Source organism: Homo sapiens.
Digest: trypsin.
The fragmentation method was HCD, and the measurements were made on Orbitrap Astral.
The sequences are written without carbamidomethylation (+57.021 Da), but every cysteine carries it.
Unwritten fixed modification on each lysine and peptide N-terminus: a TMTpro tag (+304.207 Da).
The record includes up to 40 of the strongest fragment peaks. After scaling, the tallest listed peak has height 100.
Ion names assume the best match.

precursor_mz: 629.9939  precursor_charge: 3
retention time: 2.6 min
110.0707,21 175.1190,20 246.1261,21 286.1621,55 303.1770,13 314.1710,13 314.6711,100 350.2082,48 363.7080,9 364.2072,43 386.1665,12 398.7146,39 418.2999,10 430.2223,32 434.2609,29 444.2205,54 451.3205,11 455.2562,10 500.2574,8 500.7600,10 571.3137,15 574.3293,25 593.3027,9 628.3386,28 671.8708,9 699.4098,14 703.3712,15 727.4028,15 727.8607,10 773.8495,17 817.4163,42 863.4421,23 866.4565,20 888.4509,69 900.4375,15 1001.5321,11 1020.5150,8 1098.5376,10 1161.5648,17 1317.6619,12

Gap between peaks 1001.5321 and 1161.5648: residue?
Gap 160.0327: cysteine (C) with carbamidomethylation, residue mass 160.0306.

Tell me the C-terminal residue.
The residue is arginine (R).

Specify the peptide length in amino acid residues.
Residues: 14.

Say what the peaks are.
110.0707 imm. H
175.1190 y(1)
286.1621 b(2)²⁺
314.1710 int. EAI
314.6711 b(3)²⁺
364.2072 b(4)²⁺
386.1665 int. ANEA
434.2609 b(1)
444.2205 b(5)²⁺
500.7600 b(6)²⁺
571.3137 b(2)
574.3293 y(5)
593.3027 b(8)²⁺
628.3386 b(3)
699.4098 a(4)
703.3712 y(6)
727.4028 b(4)
727.8607 y(13)²⁺
817.4163 y(7)
888.4509 y(8)
1001.5321 y(9)
1161.5648 y(10)
1317.6619 y(12)

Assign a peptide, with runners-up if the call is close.
EHGVCIANEAINTR (confidence 0.99)

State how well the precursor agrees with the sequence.
Referenced to the computed m/z of 629.9937, the error is +0.3 ppm.

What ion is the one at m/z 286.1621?
The m/z 286.1621 peak is b(2)²⁺, meaning the first 2 residues (EH), charge 2+.